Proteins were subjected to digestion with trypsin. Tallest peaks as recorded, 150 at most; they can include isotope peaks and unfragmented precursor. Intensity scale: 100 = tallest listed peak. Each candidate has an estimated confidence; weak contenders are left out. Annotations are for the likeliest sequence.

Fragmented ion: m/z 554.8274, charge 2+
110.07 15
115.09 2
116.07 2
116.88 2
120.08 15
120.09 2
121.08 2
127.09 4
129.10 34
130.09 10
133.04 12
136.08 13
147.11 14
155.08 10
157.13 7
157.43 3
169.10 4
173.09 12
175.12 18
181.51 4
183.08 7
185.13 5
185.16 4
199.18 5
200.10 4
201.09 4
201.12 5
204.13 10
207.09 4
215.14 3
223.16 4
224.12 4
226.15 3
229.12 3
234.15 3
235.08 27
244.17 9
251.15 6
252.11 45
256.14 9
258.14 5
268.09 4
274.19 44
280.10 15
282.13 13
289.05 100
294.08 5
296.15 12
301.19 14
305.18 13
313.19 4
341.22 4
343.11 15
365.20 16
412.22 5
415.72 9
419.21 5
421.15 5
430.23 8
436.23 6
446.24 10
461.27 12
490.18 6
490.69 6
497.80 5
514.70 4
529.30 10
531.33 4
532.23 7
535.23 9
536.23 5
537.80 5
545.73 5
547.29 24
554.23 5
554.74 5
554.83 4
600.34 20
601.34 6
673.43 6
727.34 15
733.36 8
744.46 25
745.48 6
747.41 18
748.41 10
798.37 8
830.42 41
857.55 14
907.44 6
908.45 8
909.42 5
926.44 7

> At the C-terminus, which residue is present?
It is lysine (K).

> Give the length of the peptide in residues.
The peptide is 11 residues long.

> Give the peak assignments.
| m/z | ion |
|---|---|
| 147.11 | y1 |
| 204.13 | y2 |
| 305.18 | y3 |
| 461.27 | y5 |
| 673.43 | y7 |
| 744.46 | y8 |
| 857.55 | y9 |
| 497.80 | y10^2 |
| 252.11 | b2 |
| 365.20 | b3 |
| 436.23 | b4 |
| 129.10 | y1-H2O |
| 130.09 | y1-NH3 |
| 235.08 | b2-NH3 |
| 419.21 | b4-NH3 |
| 224.12 | a2 |
| 554.83 | p^2 |
| 258.14 | internal-GVT |
| 341.22 | internal-AIVG |
| 110.07 | imm H |

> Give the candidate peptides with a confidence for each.
NHIAIVGVTGK
Estimated confidence: confident, 99%

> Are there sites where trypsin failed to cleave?
There are none.

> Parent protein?
Transcription elongation factor SPT5 (Spt5, Q9V460), residues 784 to 794.

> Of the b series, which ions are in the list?
b2, b3 and b4.